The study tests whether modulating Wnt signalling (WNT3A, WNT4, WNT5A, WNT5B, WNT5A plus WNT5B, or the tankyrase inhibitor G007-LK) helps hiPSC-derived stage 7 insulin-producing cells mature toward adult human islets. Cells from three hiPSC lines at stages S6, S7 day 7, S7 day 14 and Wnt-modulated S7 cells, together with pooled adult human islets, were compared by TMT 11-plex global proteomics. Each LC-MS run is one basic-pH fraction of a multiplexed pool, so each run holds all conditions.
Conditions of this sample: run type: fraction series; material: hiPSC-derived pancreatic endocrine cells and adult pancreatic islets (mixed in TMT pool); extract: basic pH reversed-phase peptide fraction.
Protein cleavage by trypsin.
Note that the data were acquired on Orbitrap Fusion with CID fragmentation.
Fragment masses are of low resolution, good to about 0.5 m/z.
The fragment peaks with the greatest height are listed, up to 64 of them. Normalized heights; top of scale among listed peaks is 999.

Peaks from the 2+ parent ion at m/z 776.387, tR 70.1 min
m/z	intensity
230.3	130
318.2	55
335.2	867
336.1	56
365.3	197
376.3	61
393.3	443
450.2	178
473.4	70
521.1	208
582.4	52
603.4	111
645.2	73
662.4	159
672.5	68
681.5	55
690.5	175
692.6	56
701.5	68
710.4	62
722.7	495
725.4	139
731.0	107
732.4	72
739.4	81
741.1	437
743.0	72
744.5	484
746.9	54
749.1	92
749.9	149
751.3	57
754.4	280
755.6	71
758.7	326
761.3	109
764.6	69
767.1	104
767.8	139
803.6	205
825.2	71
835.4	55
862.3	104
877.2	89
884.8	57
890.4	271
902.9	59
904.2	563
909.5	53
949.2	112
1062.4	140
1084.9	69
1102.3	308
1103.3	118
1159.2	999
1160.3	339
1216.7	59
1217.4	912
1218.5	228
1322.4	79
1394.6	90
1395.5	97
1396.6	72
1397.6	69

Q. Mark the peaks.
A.
335.2 → y2
450.2 → y3
662.4 → y5
862.3 → y7
949.2 → y8
1062.4 → y9
393.3 → b1
603.4 → b3
690.5 → b4
803.6 → b5
890.4 → b6
318.2 → y2-NH3
645.2 → y5-NH3
732.4 → y6-NH3
672.5 → b4-H2O
365.3 → a1

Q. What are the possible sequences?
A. [TMT6plex]-YPLSLSPDDC[Carbamidomethyl]R - 0.99